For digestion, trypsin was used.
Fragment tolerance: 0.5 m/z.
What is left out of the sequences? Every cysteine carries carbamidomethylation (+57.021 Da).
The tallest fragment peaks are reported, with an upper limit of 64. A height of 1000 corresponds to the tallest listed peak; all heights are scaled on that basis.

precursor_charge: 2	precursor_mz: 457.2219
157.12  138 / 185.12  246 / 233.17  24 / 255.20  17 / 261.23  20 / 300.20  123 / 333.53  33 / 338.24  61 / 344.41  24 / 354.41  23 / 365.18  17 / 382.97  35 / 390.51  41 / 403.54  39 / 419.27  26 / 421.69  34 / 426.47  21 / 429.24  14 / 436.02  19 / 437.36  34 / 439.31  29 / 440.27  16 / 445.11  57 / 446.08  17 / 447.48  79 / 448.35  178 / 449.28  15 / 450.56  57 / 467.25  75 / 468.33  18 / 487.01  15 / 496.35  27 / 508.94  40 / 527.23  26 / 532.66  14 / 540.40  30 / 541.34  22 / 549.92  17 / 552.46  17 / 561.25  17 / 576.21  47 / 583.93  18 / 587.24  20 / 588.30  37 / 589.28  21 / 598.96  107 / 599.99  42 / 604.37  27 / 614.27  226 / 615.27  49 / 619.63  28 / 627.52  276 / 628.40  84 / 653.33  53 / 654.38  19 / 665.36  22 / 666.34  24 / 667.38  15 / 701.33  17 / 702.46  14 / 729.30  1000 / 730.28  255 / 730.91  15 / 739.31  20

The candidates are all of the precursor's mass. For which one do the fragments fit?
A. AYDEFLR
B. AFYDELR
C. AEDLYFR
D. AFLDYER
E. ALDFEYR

ALDFEYR (E). Matches (b and y ions) = 2 for A, 3 for B, 3 for C, 4 for D and 11 for E.

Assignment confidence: confident
Explained peaks:
a2 or y1-H2O	157.12
b2	185.12
b3	300.20
y2	338.24
a4	419.27
y6++	421.69
prec-H2O++	448.35
y3	467.25
y3 M+1	468.33
b5	576.21
y4	614.27
y4 M+1	615.27
y5	729.30
y5 M+1	730.28